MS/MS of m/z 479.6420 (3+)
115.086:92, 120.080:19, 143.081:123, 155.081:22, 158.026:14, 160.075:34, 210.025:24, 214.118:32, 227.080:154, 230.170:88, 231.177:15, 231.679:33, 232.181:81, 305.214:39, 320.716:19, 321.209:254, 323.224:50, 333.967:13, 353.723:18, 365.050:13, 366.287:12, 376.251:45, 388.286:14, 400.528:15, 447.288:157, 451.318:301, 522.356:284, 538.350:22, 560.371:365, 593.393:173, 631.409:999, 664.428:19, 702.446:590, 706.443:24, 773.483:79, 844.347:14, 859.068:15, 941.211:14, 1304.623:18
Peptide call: (tmtpro)-AAIAAAAAAK(tmtpro), probability 0.99
Modified residues: a TMTpro tag on the N-terminus and a TMTpro tag on K10
Precursor mass error: +2.3 ppm
Explained intensity: 77%
Bonds covered: 9 of 9
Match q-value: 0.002
Order not fixed by the main ion series: none
Fragment annotation:
115.086: int(AA-CO)
143.081: int(AA)
214.118: int(AAA)
305.214: cleaved tag
376.251: b1
447.288: b2
451.318: y1
522.356: y2
560.371: b3
593.393: y3
631.409: b4
664.428: y4
702.446: b5
773.483: b6

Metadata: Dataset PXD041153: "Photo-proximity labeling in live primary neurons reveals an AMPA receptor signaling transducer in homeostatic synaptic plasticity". This one is from Rattus norvegicus. Sample conditions: material: primary neurons. Proteolysis: trypsin. Analysis was carried out on Orbitrap Exploris 480. Multiply charged fragments may be listed at their singly charged m/z, since the data were charge-deconvoluted.